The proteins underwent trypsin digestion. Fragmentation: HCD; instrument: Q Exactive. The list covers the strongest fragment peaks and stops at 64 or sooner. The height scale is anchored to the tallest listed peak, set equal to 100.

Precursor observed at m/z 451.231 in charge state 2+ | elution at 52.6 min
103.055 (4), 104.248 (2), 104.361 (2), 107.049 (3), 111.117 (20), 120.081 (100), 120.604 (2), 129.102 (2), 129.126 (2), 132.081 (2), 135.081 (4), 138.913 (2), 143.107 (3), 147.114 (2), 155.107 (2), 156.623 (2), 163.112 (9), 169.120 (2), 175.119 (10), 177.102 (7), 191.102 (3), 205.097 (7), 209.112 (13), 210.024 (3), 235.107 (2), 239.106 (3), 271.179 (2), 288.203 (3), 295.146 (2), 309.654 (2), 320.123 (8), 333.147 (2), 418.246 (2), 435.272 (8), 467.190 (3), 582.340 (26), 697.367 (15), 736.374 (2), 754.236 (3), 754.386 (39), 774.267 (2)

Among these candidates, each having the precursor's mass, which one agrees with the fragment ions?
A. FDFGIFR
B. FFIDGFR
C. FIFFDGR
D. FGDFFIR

Candidate D: FGDFFIR. Matched ions (b and y): 4 for A, 3 for B, 2 for C and 9 for D.

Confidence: firm
Peak labels: y1 175.119, y2 288.203, y3 435.272, y4 582.340, y5 697.367, y6 754.386, b2 205.097, b3 320.123, b4 467.190, y2-NH3 271.179, y3-NH3 418.246, y6-H2O 736.374, a2 177.102, int FF 295.146, imm(F) 120.081